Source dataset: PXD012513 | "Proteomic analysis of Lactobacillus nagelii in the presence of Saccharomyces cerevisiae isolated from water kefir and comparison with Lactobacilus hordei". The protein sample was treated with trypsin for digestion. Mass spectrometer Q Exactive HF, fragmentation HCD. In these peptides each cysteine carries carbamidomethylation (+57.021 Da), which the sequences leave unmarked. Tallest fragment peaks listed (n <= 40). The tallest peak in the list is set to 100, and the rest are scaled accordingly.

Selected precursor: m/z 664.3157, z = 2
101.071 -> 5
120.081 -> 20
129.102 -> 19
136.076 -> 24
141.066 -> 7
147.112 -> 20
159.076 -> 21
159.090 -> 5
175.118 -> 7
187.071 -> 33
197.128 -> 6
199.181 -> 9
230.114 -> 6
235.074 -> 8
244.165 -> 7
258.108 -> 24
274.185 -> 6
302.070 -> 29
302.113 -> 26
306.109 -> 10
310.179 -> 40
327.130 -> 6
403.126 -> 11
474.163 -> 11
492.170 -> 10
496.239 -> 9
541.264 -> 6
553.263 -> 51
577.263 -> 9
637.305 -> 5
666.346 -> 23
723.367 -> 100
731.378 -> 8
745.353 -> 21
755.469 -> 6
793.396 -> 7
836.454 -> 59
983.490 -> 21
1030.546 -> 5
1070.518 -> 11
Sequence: ADASM(ox)LGLGGEYK
Confidence: very strong
Not ruled out: none close
Molecular formula: C56H90N14O21S
Theoretical neutral mass: 1326.6126 Da
Explained intensity: 72%
Bond coverage: 10 of 12
From protein: Fe-S cluster assembly protein SufB (BSQ49_06965, A0A3Q8C9R6)
Location: 2-14
Taxon: Liquorilactobacillus hordei
Measured neutral mass: 1326.617 Da
Order taken from the database: A1-D2, G10-E11
What each peak is:
129.102 y1-H2O
136.076 imm Y
147.112 y1
159.076 a2
187.071 b2
230.114 a3
235.074 SM(ox) internal
258.108 b3
306.109 ASM(ox) internal
310.179 y2
327.130 b4-H2O
474.163 b5-H2O
492.170 b5
496.239 y4
541.264 b6-CH4SO
553.263 y5
666.346 y6
723.367 y7
836.454 y8
983.490 y9
1070.518 y10